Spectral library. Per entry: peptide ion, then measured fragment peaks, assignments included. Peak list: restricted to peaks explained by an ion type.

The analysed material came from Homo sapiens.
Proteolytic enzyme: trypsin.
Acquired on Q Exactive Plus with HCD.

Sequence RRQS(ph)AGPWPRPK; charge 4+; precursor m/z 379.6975
112.087 125 <immonium R-NH3>
129.102 115 <y1-H2O>
130.086 43 <y1-NH3>
147.113 114 <y1>
157.108 56 <b2++>
159.092 505 <immonium W>
221.137 107 <b3++>
226.154 52 <y2-H2O>
244.165 158 <y2>
249.162 54 <y4++>
254.161 572 <PR internal>
255.648 399 <b4-H3PO4++>
291.167 534 <b5-H3PO4++>
304.637 55 <b4++>
319.678 1000 <b6-H3PO4++>
340.154 34 <b5++>
368.203 164 <b7-H3PO4++>
368.666 289 <b6++>
400.266 30 <y3>
480.293 141 <y4-NH3>
497.320 727 <y4>
683.399 40 <y5>
P(correct): 99%

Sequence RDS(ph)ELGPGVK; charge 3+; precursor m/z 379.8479
127.087 120 <GP-CO internal>
129.102 153 <y1-H2O>
130.086 80 <y1-NH3>
147.113 181 <y1>
155.081 202 <GP internal>
200.631 307 <y4++>
212.103 103 <GPG internal>
229.142 107 <y5++>
235.603 36 <b4-H3PO4++>
246.181 42 <y2>
254.150 31 <PGV internal>
272.135 392 <b2>
303.203 181 <y3>
311.170 77 <GPGV internal>
341.156 190 <b3-H3PO4>
400.255 263 <y4>
457.277 438 <y5>
470.199 1000 <b4-H3PO4>
568.174 33 <b4>
640.302 45 <b6-H3PO4>
P(correct): 99%

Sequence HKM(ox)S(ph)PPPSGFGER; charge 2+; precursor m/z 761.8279
110.072 691 <immonium H>
175.119 359 <y1>
248.151 95 <b2-H2O>
266.161 493 <b2>
472.232 84 <y9++>
482.217 443 <b4-H3PO4>
644.309 61 <y12-H3PO4++>
712.840 1000 <precursor-H3PO4++>
729.825 219 <precursor-CH4SO++>
752.818 70 <precursor-H2O++>
846.407 91 <y8>
943.461 927 <y9>
1012.474 112 <y10-H3PO4>
1159.513 194 <y11-H3PO4>
P(correct): 99%

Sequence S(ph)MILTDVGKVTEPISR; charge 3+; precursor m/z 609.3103
112.086 55 <immonium R-NH3>
175.119 221 <y1>
183.113 92 <VT-H2O internal>
186.123 272 <GK internal>
201.069 271 <b2-H3PO4>
201.124 75 <VT internal>
236.648 76 <y4++>
262.149 58 <y2>
271.052 64 <a2>
312.155 78 <LTD-H2O internal>
314.152 1000 <b3-H3PO4>
316.150 55 <TDV internal>
330.165 218 <LTD internal>
384.136 72 <a3>
412.127 125 <b3>
455.262 62 <y4-NH3>
472.289 676 <y4>
493.787 102 <y9++>
543.318 139 <y10++>
583.320 59 <y5-H2O>
600.836 221 <y11++>
601.328 269 <y5>
642.351 66 <y12-H2O++>
651.356 352 <y12++>
702.380 752 <y6>
707.900 581 <y13++>
764.441 94 <y14++>
764.937 108 <y14++ 13C>
801.450 496 <y7>
986.557 285 <y9>
P(correct): 99%